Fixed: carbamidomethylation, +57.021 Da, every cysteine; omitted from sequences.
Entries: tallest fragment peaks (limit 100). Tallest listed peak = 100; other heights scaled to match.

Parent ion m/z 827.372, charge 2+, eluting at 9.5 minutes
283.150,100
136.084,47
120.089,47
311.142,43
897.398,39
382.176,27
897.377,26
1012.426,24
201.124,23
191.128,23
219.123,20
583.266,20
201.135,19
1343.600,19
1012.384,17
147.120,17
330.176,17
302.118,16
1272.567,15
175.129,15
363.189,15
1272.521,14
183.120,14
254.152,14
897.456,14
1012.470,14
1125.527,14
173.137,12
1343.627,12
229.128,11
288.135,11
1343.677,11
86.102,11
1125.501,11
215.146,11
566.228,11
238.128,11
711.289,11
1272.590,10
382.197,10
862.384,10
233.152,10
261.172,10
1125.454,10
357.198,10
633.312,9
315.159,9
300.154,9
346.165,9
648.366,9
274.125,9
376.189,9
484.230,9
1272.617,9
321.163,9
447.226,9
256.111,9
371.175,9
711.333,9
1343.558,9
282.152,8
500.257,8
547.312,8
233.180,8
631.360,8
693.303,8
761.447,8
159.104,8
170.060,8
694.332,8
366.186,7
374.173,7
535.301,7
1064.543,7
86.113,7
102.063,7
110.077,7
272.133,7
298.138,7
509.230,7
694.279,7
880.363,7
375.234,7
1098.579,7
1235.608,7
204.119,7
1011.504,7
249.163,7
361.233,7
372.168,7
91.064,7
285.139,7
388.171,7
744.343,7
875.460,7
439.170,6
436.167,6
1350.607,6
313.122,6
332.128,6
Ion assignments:
- y3 +GMR, 363.189
- y5 +GY, 583.266
- y6 +Q, 711.333
- y7 +W, 897.398
- y8 +D, 1012.426
- y9 +L, 1125.527
- y10 +F, 1272.590
- y11 +A, 1343.627
- b2 +YF, 311.142
- b3 +A, 382.176
- y3-NH3, 346.165
- y4-NH3, 509.230
- y5-NH3, 566.228
- y6-NH3, 694.279
- y7-NH3, 880.363
- a2, 283.150
- int FAF, 366.186
- int WQG, 372.168
- int FLD, 376.189
- int AFLD, 447.226
Interpretation: YFAFLDWQGYGMR
How sure: near certain
Mods: none; Elemental formula: C80H104N18O19S; Backbone bonds with an ion: 8 of 12; Precursor neutral mass: 1652.729 Da

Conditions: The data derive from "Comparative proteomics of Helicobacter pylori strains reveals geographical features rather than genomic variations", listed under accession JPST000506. Conditions of this sample: organism: Helicobacter pylori. Proteins were proteolysed with trypsin.